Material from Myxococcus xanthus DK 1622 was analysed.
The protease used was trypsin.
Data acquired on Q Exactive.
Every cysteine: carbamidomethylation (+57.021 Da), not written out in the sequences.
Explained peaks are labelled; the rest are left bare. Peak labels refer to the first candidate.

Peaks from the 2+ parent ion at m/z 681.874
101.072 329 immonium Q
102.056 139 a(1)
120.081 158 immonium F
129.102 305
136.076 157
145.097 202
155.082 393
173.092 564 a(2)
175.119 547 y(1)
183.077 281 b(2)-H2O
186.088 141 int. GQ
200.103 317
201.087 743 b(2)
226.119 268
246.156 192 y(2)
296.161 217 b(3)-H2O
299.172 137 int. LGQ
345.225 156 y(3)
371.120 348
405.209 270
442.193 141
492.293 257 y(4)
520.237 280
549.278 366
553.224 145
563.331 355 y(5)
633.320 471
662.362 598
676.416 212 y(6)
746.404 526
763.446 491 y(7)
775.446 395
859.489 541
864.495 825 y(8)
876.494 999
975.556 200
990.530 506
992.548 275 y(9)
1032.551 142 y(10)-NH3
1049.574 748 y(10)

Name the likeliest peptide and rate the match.
EALGQTSLAFVAR (confident)
Probably mixed in: ATAQMLLLDTER (2+), giving y(3) 405.209, y(4) 520.237, y(5) 633.320, y(6) 746.404, y(7) 859.489, y(8) 990.530